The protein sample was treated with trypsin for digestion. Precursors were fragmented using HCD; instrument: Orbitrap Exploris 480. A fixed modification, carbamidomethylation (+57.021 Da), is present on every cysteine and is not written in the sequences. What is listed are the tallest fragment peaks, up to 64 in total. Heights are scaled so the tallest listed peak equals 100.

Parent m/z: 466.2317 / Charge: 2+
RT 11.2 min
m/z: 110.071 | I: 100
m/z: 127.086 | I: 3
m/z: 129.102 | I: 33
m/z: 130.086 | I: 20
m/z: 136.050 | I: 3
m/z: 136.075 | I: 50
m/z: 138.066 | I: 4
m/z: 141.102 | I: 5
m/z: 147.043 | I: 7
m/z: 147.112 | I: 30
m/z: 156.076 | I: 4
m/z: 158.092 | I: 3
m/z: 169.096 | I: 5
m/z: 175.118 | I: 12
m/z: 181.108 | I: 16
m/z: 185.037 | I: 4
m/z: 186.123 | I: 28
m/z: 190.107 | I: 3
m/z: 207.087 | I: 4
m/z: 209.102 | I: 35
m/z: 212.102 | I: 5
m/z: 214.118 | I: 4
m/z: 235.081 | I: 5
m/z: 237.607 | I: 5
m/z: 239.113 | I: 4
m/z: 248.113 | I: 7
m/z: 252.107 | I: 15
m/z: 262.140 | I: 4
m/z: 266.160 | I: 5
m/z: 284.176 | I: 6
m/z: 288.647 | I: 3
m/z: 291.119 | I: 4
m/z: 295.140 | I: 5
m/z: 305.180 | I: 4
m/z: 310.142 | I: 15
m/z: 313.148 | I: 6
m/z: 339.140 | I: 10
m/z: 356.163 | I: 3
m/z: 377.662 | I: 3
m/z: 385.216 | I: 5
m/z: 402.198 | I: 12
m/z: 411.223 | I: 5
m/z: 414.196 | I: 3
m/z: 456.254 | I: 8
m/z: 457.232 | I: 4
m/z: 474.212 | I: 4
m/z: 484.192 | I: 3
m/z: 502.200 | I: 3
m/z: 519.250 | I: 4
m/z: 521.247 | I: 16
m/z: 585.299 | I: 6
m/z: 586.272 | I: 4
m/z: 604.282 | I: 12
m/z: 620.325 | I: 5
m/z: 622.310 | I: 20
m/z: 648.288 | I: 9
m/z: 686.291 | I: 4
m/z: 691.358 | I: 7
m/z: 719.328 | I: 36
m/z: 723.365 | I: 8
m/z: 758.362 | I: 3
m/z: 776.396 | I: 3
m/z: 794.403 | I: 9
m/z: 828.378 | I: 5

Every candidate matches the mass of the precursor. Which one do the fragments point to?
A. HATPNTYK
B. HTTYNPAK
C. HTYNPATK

Answer: A

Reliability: 0.98
Matched peaks: Imm-H 110.071, y1-H2O 129.102, y1-NH3 130.086, Imm-Y 136.075, y1 147.112, a2 181.108, b2 209.102, int. PN 212.102, int. TPN-H2O 295.140, int. TPN 313.148, y3 411.223, int. TPNT 414.196, precursor-H2O++ 457.232, b5 521.247, b6-H2O 604.282, y5 622.310, y6 723.365, y7-H2O 776.396, y7 794.403